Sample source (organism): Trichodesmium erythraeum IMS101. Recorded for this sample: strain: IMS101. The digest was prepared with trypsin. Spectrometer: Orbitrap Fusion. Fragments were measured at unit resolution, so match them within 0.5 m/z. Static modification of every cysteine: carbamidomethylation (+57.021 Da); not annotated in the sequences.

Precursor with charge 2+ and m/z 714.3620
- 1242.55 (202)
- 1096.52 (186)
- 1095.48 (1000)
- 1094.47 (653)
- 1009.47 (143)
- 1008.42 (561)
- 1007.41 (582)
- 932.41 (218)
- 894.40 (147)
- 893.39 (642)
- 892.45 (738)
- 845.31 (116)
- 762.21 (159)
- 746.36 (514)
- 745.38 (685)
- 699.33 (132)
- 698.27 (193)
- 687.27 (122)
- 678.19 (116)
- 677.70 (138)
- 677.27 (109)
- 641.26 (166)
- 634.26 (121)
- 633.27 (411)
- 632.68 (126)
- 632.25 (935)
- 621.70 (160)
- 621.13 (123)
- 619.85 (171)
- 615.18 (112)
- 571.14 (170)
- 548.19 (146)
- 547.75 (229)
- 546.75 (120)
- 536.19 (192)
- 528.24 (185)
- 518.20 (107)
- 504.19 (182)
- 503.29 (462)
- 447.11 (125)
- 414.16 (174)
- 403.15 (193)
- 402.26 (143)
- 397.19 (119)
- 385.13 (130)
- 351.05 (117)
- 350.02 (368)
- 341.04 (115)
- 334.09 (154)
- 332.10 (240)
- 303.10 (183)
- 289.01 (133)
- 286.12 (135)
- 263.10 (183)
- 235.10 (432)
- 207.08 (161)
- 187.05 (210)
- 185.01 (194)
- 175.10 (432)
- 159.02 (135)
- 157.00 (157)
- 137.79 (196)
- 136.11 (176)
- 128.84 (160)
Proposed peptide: ADFSDFLETVKR (confidence 0.99)
Modified residues: none | Monoisotopic mass: 1426.7092 Da | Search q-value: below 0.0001 | Source protein: 5-methyltetrahydropteroyltriglutamate--homocysteine methyltransferase (metE, Q117R7)
Assigned peaks:
| m/z | ion |
|---|---|
| 175.10 | y1 +R |
| 303.10 | y2 +K |
| 402.26 | y3 +V |
| 503.29 | y4 +T |
| 632.25 | y5 +E |
| 745.38 | y6 +L |
| 892.45 | y7 +F |
| 1007.41 | y8 +D |
| 1094.47 | y9 +S |
| 547.75 | y9++ |
| 187.05 | b2 +AD |
| 334.09 | b3 +F |
| 536.19 | b5 +SD |
| 157.00 | y1-H2O |
| 286.12 | y2-NH3 |
| 403.15 | b4-H2O |
| 518.20 | b5-H2O |
| 159.02 | a2 |
| 504.19 | y4 isotope |